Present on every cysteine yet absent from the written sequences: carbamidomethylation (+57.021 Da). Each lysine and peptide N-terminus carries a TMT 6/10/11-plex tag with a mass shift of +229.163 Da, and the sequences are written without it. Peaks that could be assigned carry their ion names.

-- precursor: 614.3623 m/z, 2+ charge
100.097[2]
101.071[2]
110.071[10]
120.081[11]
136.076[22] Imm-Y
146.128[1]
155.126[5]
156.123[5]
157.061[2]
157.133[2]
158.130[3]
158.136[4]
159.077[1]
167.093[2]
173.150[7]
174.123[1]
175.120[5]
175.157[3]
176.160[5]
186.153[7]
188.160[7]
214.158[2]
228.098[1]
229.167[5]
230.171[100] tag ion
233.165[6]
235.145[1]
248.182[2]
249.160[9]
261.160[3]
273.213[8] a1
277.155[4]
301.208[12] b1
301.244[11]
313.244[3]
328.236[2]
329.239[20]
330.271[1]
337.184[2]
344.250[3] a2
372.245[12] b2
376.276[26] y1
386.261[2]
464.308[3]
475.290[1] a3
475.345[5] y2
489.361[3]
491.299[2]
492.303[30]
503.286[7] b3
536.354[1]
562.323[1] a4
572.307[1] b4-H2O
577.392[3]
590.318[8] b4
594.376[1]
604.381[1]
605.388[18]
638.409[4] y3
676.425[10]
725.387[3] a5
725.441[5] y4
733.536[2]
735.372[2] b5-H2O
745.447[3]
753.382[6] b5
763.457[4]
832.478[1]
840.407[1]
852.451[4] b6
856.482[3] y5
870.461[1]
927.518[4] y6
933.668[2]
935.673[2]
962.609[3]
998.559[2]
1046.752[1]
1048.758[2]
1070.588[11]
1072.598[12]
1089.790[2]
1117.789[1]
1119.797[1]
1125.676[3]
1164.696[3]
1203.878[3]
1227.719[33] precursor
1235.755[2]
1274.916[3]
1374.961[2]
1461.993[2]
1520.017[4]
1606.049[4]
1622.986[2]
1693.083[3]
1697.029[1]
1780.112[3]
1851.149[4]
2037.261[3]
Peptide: AAMSYVK
How sure: near certain, 99%
Mods: only the fixed ones
Molecular formula: C50[13C]8H96N10[15N]2O14S
Intensity explained: 45%
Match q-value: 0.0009
From protein: Isoform 2 of Cohesin subunit SA-2 (STAG2, Q8N3U4-2)
Location: 1178-1184
Species: Homo sapiens

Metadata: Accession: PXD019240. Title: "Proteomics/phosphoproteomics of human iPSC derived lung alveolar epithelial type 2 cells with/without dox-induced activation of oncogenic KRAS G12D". The biological source of the sample is Homo sapiens. Sample conditions: strain: iPSC line with NKX2-1 GFP and SFTPC tdTomato reporters; material: iPSC-derived alveolar epithelial type 2 cells; genotype: doxycycline-inducible KRAS G12D in AAVS1; extract: whole proteome; tmt mix: doxycycline vs vehicle. The peptides result from digestion with trypsin. MS instrument: Q Exactive HF-X. Fragment peaks have been charge-reduced to 1+ wherever their charge could be determined.